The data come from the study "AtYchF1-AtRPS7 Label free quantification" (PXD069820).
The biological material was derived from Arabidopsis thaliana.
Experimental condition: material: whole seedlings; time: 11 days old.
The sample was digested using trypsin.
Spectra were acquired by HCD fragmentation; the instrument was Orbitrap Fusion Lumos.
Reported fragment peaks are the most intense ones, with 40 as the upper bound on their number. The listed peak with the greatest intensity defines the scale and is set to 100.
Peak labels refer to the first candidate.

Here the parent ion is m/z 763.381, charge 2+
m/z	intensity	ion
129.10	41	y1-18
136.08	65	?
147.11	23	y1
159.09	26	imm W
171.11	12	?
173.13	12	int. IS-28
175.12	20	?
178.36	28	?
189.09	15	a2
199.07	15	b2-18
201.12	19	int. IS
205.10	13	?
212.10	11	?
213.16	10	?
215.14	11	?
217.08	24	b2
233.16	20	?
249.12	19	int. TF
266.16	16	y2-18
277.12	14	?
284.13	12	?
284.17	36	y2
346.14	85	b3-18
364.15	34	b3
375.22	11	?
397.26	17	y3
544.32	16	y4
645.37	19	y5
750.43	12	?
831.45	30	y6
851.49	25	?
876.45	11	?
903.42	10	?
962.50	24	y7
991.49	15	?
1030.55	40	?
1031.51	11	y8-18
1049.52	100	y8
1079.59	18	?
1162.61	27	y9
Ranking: {"DTFISMWTFLHK": "near certain, 99%"}
Modified residues: none
Elemental formula: C73H104N16O18S
Explained intensity: 63%
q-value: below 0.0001
Neutral mass: 1524.747 Da
Residues the ladder does not order: D1-T2